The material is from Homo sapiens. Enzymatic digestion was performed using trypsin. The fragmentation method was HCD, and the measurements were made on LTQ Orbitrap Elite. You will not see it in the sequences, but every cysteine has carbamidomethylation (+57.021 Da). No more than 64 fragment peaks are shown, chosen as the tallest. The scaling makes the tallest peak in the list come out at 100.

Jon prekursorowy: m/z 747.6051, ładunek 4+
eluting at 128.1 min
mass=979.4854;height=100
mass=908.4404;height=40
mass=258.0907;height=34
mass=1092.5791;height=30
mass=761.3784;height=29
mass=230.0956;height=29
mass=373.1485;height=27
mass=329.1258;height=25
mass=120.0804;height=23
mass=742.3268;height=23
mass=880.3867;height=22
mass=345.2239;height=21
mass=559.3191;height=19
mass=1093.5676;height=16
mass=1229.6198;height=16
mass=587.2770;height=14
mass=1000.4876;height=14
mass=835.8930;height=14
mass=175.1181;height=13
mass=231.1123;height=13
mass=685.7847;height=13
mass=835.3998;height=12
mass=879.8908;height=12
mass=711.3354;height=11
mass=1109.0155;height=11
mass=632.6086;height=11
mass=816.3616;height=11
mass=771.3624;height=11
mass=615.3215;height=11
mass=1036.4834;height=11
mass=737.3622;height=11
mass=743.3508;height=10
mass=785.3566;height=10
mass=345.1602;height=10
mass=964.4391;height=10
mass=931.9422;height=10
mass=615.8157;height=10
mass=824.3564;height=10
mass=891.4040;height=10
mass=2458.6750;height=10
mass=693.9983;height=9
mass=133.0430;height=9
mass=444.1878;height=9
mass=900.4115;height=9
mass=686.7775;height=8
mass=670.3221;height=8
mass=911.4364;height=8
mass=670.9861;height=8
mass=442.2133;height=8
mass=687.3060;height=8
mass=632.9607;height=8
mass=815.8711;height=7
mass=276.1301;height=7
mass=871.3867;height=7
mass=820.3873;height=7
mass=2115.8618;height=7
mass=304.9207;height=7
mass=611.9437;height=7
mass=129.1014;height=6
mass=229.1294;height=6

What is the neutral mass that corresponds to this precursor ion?
Computed: 2986.391 Da. Method: (m/z − 1.00728) × 4.

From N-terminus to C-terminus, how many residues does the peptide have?
26 residues.

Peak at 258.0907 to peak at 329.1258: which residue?
Subtraction gives 71.0351, which matches the residue mass of alanine (A) (71.0371).

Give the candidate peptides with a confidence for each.
- PCALSEIGCHMNIFQHLAFSDVDVAR - almost certain

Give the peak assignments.
120.0804 Imm-F
133.0430 Imm-C(cam)
175.1181 y1+
229.1294 y2-NH3+
230.0956 a2+
258.0907 b2+
329.1258 b3+
345.1602 int CAL
345.2239 y3+
442.2133 b4+
559.3191 y5+
615.3215 y11++
632.6086 b16+++
670.3221 b17+++
685.7847 b12++
693.9983 b18+++
742.3268 b13++
743.3508 precursor-NH3++++
761.3784 y7+
771.3624 b7+
815.8711 b14++
820.3873 y21+++
871.3867 b15-NH3++
879.8908 b15++
880.3867 b15++ 13C
891.4040 y8-NH3+
908.4404 y8+
979.4854 y9+
1000.4876 y17++
1092.5791 y10+
1109.0155 y19++
1229.6198 y11+

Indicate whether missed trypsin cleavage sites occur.
Zero.

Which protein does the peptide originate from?
Plasma kallikrein (KLKB1, P03952), residues 193 to 218.

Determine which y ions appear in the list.
y1, y3, y5, y7, y8, y9, y10, y11, y17, y19 and y21.